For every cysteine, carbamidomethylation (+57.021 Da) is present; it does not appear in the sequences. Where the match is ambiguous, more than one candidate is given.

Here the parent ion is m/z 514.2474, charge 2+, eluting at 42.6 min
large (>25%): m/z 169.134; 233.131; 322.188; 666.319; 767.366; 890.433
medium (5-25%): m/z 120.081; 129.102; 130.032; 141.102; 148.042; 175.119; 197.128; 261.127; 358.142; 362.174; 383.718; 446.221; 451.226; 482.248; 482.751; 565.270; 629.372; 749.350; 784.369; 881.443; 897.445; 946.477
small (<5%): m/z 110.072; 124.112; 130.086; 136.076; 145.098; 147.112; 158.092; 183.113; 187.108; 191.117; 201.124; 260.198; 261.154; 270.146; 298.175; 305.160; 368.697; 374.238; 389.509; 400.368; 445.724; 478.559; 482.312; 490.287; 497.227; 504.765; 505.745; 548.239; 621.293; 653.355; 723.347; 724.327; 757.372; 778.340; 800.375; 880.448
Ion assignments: 175.119 y1, 322.188 y2, 451.226 y3, 565.270 y4, 666.319 y5, 767.366 y6, 880.448 y7, 261.127 b2, 362.174 b3, 158.092 y1-NH3, 305.160 y2-NH3, 548.239 y4-NH3, 749.350 y6-H2O, 197.128 b2-CH4SO, 298.175 b3-CH4SO, 233.131 a2, 482.248 parent-CH4SO++, 120.081 Imm-F
Matches:
1) M(+15.99)ITTNEFR 0.99
Molecular formula: C43H70N12O15S
Calculated monoisotopic mass: 1026.4804 Da
Error: -0.2 ppm
Protein's organism: Drosophila melanogaster
Residues the ladder does not order: none

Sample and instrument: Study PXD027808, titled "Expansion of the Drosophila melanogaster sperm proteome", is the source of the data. The sample was taken from Drosophila melanogaster. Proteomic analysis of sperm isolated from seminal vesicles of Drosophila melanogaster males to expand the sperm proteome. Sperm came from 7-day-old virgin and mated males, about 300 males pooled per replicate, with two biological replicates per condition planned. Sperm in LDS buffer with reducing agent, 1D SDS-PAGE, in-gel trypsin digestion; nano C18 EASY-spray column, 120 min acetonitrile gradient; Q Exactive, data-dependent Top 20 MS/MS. Sample details: strain: w1118; material: sperm from seminal vesicles; time: 7 days old; medium: cornmeal medium. The protease used was trypsin. The peptides were measured on Q Exactive.